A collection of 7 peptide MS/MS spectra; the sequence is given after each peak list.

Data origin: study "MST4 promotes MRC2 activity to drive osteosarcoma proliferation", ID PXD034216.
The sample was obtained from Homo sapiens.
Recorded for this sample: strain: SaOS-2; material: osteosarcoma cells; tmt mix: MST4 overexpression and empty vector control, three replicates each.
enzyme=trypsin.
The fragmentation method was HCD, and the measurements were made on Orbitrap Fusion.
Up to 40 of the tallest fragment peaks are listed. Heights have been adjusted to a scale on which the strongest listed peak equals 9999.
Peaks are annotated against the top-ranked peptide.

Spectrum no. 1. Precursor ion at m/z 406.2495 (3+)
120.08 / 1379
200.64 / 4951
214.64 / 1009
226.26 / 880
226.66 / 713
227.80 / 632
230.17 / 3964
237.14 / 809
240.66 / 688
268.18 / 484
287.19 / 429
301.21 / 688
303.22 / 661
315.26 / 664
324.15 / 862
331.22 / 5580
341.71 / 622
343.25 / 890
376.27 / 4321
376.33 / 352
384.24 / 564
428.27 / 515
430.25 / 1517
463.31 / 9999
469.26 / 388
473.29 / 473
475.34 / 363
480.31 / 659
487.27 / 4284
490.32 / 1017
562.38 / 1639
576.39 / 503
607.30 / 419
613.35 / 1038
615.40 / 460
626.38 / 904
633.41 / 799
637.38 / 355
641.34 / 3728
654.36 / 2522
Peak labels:
y1 +K[TMT6plex]	376.27
y2 +S	463.31
y3 +L	576.39
y4 +G	633.41
b1 +[TMT6plex]-A	301.21
b2 +E	430.25
b3 +G	487.27
b5 +PG	641.34
y4-H2O	615.40
b3-H2O	469.26
a5	613.35
cleaved tag	230.17
Putative peptide: [TMT6plex]-AEGPGLSK[TMT6plex] (0.99)
Chemical formula: C48[13C]8H95N11[15N]2O16; Calculated monoisotopic mass: 1215.7229 Da; Bonds covered: 7 of 7; Source protein: Filamin-B (FLNB, O75369)

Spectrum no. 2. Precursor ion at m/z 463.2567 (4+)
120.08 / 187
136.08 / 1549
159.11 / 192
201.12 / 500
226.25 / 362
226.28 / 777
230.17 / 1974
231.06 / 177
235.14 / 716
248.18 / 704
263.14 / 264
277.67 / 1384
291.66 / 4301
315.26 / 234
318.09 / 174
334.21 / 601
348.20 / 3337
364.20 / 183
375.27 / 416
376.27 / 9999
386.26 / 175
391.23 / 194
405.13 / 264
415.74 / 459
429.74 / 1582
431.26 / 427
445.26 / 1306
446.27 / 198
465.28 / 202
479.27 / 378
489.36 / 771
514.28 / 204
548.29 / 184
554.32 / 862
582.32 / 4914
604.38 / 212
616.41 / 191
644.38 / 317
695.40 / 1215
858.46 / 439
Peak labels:
y1 +K[TMT6plex]	376.27
y2 +I	489.36
y3 +D	604.38
b2 +[TMT6plex]-TN	445.26
b3 +H	582.32
b3++	291.66
b4 +I	695.40
b4++	348.20
b5 +Y	858.46
b5++	429.74
b6++ +V	479.27
a3	554.32
internal-DD	231.06
internal-YV-CO	235.14
internal-YV	263.14
internal-SDD	318.09
internal-SSDD	405.13
Y immonium	136.08
cleaved tag	230.17
Putative peptide: [TMT6plex]-TNHIYVSSDDIK[TMT6plex] (0.99)
Chemical formula: C76[13C]8H134N18[15N]2O26; Calculated monoisotopic mass: 1848.9987 Da; Bonds covered: 8 of 11; Source protein: Pre-mRNA-processing-splicing factor 8 (PRPF8, Q6P2Q9)

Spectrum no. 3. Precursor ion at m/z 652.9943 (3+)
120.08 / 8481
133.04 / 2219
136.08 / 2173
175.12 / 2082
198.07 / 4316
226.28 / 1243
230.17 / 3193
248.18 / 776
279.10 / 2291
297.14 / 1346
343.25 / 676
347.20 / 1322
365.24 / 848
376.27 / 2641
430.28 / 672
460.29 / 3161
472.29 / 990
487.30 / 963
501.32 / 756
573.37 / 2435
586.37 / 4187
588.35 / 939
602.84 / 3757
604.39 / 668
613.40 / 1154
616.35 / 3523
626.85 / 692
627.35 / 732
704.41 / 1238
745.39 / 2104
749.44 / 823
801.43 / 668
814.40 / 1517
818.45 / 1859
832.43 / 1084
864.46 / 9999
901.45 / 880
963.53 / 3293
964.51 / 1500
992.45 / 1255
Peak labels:
y1 +R	175.12
y3 +AT	347.20
y4 +L	460.29
y5 +I	573.37
y6 +M	704.41
y7 +N	818.45
b1 +[TMT6plex]-L	343.25
b3 +GT	501.32
b4 +D	616.35
b5 +E	745.39
b6 +S	832.43
b7 +C[Carbamidomethyl]	992.45
y7-NH3	801.43
b6-H2O	814.40
a4	588.35
F immonium	120.08
C(cam) immonium	133.04
cleaved tag	230.17
Putative peptide: [TMT6plex]-LGTDESC[Carbamidomethyl]FNMILATR (0.99)
Chemical formula: C80[13C]4H138N21[15N]O27S2; Calculated monoisotopic mass: 1955.9648 Da; Bonds covered: 12 of 14; Source protein: Annexin A7 (ANXA7, P20073)

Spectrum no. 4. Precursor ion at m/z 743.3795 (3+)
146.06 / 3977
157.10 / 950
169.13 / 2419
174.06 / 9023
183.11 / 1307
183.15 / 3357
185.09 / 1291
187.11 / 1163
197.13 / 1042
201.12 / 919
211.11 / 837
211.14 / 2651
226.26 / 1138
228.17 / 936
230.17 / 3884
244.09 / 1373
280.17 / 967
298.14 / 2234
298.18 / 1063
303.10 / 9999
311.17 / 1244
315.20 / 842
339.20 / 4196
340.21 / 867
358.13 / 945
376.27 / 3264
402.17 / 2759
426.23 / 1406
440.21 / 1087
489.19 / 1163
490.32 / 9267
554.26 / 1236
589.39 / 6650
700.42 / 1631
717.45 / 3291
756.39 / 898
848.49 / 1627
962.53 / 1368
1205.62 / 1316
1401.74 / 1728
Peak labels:
y1 +K[TMT6plex]	376.27
y2 +N	490.32
y3 +V	589.39
y4 +Q	717.45
y5 +M	848.49
y6 +N	962.53
y8 +NE	1205.62
y10 +PV	1401.74
b1 +[Acetyl]-M	174.06
b2 +E	303.10
b3 +V	402.17
y4-NH3	700.42
y11-H2O++	756.39
a1	146.06
internal-SP-CO	157.10
internal-PV-CO	169.13
internal-PL-CO	183.15
internal-SP	185.09
internal-VS	187.11
internal-PV	197.13
internal-PL	211.14
internal-NE	244.09
internal-SPL-H2O	280.17
internal-SPL	298.18
internal-PVN	311.17
internal-PLQ	339.20
internal-NEN	358.13
internal-SPLQ	426.23
internal-PVNE	440.21
internal-PVNEN	554.26
cleaved tag	230.17
Putative peptide: [Acetyl]-MEVSPLQPVNENMQVNK[TMT6plex] (0.99)
Chemical formula: C92[13C]4H159N24[15N]O31S2; Calculated monoisotopic mass: 2227.1180 Da; Bonds covered: 11 of 16; Source protein: DNA topoisomerase 2-alpha (TOP2A, P11388)

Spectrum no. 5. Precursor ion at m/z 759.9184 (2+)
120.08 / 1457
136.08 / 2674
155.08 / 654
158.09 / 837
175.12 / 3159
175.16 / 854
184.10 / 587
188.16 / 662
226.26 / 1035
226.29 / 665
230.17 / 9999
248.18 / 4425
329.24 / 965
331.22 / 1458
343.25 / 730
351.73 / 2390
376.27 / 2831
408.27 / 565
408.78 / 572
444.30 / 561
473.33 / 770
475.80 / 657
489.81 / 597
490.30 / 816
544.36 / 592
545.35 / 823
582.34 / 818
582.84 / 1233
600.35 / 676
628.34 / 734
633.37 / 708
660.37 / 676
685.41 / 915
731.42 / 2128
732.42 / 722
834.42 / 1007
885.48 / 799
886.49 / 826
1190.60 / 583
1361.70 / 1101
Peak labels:
y1 +R	175.12
y7	834.42
y11	1190.60
b1 +[TMT6plex]-V	329.24
b5	685.41
y1-NH3	158.09
F immonium	120.08
cleaved tag	230.17
Putative peptide: [TMT6plex]-VAVADVQFGPMR (0.90)
Chemical formula: C65[13C]4H112N17[15N]O18S; Calculated monoisotopic mass: 1517.8227 Da; Bonds covered: 3 of 11; Source protein: High affinity cAMP-specific and IBMX-insensitive 3',5'-cyclic phosphodiesterase 8A (PDE8A, O60658)

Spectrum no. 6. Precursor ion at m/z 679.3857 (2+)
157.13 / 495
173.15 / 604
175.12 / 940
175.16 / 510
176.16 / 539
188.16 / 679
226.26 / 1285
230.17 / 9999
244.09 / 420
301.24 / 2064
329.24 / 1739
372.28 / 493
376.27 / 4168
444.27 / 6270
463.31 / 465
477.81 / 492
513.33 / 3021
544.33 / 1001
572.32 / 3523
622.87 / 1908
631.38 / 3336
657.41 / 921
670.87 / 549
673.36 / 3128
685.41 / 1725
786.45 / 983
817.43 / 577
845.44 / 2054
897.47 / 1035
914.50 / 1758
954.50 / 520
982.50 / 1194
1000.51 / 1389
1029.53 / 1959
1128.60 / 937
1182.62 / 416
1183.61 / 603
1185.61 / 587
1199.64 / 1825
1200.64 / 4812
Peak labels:
y1 +K[TMT6plex]	376.27
y2 +H	513.33
y3 +C[Carbamidomethyl]	673.36
y4 +I	786.45
y5 +Q	914.50
y6 +D	1029.53
b1 +[TMT6plex]-V	329.24
b2 +D	444.27
b3 +Q	572.32
b4 +I	685.41
b5 +C[Carbamidomethyl]	845.44
b6 +H	982.50
y5-NH3	897.47
a1	301.24
a3	544.33
a4	657.41
a6	954.50
precursor-NH3++	670.87
internal-DQ	244.09
cleaved tag	230.17
Putative peptide: [TMT6plex]-VDQIC[Carbamidomethyl]HK[TMT6plex] (0.99)
Chemical formula: C53[13C]8H102N14[15N]2O16S; Calculated monoisotopic mass: 1356.7590 Da; Bonds covered: 6 of 6; Source protein: SUMO-activating enzyme subunit 1 (SAE1, Q9UBE0)

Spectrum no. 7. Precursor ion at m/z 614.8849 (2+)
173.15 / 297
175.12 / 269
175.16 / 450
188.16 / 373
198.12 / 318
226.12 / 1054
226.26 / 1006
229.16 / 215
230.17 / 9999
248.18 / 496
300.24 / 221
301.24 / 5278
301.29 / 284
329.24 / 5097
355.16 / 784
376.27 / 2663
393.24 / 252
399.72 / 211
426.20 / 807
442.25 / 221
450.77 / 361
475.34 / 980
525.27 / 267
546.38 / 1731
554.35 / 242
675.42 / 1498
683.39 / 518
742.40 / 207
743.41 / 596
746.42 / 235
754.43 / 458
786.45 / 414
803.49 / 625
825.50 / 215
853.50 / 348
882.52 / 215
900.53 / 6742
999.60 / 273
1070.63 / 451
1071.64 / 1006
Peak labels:
y1 +K[TMT6plex]	376.27
y2 +V	475.34
y3 +A	546.38
y4 +E	675.42
y6 +PQ	900.53
y6++	450.77
b1 +[TMT6plex]-V	329.24
b3 +PQ	554.35
b4 +E	683.39
b5 +A	754.43
b6 +V	853.50
y5-NH3	786.45
y5-H2O++	393.24
y6-H2O	882.52
y6-NH3++	442.25
a1	301.24
a6	825.50
internal-PQ-CO	198.12
internal-PQ	226.12
internal-PQE	355.16
internal-PQEA	426.20
internal-PQEAV	525.27
cleaved tag	230.17
Putative peptide: [TMT6plex]-VPQEAVK[TMT6plex] (0.99)
Chemical formula: C50[13C]8H99N11[15N]2O15; Calculated monoisotopic mass: 1227.7593 Da; Bonds covered: 5 of 6; Source protein: Tudor and KH domain-containing protein (TDRKH, Q9Y2W6)